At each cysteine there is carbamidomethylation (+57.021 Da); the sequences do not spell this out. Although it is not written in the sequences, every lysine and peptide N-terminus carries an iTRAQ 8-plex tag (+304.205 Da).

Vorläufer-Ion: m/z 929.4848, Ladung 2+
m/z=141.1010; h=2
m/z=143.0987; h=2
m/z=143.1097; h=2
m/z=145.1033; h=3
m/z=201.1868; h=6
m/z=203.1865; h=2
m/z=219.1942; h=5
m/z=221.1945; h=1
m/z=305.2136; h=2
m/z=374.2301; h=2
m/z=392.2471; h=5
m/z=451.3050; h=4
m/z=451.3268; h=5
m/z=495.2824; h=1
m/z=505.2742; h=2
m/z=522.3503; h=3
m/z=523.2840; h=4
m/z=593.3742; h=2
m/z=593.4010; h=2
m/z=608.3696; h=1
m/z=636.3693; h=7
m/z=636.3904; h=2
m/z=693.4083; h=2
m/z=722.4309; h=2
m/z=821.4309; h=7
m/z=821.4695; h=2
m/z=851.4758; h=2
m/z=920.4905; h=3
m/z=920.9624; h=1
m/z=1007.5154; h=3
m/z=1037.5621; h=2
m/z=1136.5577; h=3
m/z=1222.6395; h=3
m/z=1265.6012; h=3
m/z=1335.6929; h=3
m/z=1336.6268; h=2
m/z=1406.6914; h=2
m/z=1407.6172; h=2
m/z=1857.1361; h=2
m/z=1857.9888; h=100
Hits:
- SMLGQWEEAAK [99%]
Theoretical neutral mass: 1856.9916 Da
Precursor mass error: -19.7 ppm
Matched intensity: 80%
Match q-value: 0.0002
Fragment annotation: 305.2136 -> intact tag, 392.2471 -> b1, 451.3268 -> y1, 495.2824 -> a2, 505.2742 -> b2-H2O, 522.3503 -> y2, 523.2840 -> b2, 593.4010 -> y3, 608.3696 -> a3, 636.3693 -> b3, 693.4083 -> b4, 722.4309 -> y4, 821.4309 -> b5, 851.4758 -> y5, 920.4905 -> parent-H2O++, 920.9624 -> parent-NH3++, 1007.5154 -> b6, 1037.5621 -> y6, 1136.5577 -> b7, 1222.6395 -> y8, 1265.6012 -> b8, 1335.6929 -> y9, 1336.6268 -> b9, 1857.9888 -> parent

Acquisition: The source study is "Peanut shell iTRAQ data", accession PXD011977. Species sampled: Arachis hypogaea. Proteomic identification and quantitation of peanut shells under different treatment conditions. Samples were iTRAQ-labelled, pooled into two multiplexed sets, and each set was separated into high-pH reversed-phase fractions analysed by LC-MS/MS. The sample: run type: fraction series; material: shell; extract: high-pH reversed-phase peptide fraction; itraq channels: mixed treatment conditions. The proteins were cleaved with trypsin. The mass spectrometer used for acquisition was TripleTOF 5600.